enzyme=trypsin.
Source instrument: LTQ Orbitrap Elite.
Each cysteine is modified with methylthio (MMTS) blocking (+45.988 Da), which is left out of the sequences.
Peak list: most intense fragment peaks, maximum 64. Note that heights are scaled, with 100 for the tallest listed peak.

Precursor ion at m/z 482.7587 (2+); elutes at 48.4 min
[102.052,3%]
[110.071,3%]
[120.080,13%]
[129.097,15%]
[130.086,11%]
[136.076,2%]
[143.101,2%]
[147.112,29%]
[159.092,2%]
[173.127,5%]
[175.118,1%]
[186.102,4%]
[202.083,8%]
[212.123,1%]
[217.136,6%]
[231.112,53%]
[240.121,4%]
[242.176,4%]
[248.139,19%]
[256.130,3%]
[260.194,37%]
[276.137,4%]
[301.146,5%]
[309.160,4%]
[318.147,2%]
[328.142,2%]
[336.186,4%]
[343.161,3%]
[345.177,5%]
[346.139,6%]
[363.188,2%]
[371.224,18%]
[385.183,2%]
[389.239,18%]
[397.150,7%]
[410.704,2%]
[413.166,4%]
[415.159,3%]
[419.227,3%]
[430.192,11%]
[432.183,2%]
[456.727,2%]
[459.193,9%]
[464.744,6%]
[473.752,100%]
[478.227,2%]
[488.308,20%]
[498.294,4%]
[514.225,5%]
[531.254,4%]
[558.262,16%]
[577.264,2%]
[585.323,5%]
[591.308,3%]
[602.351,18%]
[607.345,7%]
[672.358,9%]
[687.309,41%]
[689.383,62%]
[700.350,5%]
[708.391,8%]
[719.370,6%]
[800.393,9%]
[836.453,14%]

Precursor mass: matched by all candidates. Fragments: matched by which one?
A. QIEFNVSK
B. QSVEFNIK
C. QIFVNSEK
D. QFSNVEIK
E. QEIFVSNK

Option D: QFSNVEIK. The matched b and y ions number 2 for A, 3 for B, 3 for C, 8 for D and 2 for E.

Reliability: 99%
Matched peaks: 120.080 imm F; 130.086 y(1)-NH3+; 147.112 y(1)+; 202.083 internal SN; 248.139 a(2)+; 260.194 y(2)+; 276.137 b(2)+; 336.186 y(6)-H2O++; 343.161 internal NVE; 346.139 b(3)-NH3+; 371.224 y(3)-H2O+; 389.239 y(3)+; 430.192 internal SNVE; 459.193 b(4)-H2O+; 473.752 precursor-H2O++; 488.308 y(4)+; 558.262 b(5)-H2O+; 585.323 y(5)-NH3+; 602.351 y(5)+; 672.358 y(6)-NH3+; 687.309 b(6)-H2O+; 689.383 y(6)+; 800.393 b(7)-H2O+; 836.453 y(7)+